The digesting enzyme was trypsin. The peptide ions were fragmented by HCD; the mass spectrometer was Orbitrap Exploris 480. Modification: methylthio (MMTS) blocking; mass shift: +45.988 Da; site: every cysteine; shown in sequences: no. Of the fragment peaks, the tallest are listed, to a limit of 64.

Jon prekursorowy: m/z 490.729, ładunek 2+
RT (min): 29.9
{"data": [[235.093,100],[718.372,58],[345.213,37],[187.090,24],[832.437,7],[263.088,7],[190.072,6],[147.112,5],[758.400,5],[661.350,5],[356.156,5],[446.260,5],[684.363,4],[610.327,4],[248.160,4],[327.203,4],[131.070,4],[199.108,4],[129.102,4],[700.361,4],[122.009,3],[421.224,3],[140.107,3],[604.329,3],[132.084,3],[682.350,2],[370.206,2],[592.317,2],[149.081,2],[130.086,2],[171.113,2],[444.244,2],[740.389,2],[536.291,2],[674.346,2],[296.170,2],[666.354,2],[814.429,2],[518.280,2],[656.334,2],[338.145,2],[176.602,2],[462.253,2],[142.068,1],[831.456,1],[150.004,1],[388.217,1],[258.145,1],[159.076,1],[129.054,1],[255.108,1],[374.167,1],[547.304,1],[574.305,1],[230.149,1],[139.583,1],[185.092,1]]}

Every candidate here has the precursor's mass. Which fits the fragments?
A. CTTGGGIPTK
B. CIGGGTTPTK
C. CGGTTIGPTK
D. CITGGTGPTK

B, which is CIGGGTTPTK. Matching b and y ions: 4 for A, 10 for B, 4 for C and 6 for D.

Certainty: 99%
Peak identities:
ion	m/z
y1	147.112
y2	248.160
y3	345.213
y4	446.260
y5	547.304
y6	604.329
y7	661.350
y8	718.372
y9	831.456
b2	263.088
y1-H2O	129.102
y1-NH3	130.086
y2-H2O	230.149
y3-H2O	327.203
y8-H2O	700.361
y9-NH3	814.429
a1	122.009
a2	235.093
int. GT	159.076
int. IG	171.113
int. TP	199.108